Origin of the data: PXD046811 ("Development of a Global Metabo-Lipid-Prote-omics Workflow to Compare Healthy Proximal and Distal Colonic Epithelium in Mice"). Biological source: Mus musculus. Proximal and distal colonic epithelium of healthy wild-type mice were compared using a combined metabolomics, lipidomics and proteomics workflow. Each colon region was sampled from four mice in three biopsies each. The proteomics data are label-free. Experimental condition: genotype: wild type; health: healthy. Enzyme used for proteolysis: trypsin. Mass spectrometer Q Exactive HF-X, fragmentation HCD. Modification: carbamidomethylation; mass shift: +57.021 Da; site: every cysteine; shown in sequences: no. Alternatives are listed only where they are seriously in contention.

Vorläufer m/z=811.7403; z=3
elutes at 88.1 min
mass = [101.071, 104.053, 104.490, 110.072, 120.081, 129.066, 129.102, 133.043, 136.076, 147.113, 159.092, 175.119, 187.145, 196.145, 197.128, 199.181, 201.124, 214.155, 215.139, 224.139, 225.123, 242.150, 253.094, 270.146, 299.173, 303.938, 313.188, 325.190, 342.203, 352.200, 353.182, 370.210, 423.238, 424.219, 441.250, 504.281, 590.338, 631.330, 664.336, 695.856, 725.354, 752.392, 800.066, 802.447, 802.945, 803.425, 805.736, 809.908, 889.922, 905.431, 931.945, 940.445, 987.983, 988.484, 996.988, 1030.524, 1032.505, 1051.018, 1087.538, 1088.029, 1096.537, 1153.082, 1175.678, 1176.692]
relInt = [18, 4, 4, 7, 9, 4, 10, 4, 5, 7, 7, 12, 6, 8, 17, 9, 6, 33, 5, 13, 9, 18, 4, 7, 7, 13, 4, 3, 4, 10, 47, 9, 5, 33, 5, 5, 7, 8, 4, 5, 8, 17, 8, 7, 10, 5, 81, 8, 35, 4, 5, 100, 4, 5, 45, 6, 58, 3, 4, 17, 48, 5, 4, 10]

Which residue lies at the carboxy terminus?
The residue is arginine (R).

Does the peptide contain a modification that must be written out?
No.

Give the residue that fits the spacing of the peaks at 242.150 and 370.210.
Here the gap is 128.060, a match for glutamine (Q) with its residue mass of 128.059.

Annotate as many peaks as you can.
175.12: y1 +R, 504.28: y4 +SLE, 905.43: y8, 631.33: y11++ +SLR, 695.86: y12++ +E, 752.39: y13++ +L, 809.91: y14++ +D, 889.92: y15++ +C, 940.45: y16++ +T, 996.99: y17++ +L, 1032.51: y18++ +A, 1096.54: y19++ +Q, 1153.08: y20++ +L, 242.15: b2 +QL, 370.21: b3 +Q, 441.25: b4 +A, 987.98: y17-H2O++, 988.48: y17-NH3++, 1087.54: y19-H2O++, 1088.03: y19-NH3++, 224.14: b2-H2O, 225.12: b2-NH3, 352.20: b3-H2O, 353.18: b3-NH3, 423.24: b4-H2O, 424.22: b4-NH3, 101.07: a1, 214.16: a2, 805.74: precursor-H2O+++, 187.15: int(LT-CO), 197.13: int(LT-H2O), 201.12: int(SL), 215.14: int(LT), 313.19: int(LQA), 133.04: C(cam) immonium

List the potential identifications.
QLQALTCDLESLRGTNESLER [99%]

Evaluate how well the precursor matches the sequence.
Calculation gives m/z 811.7395, hence an error of +1.0 ppm.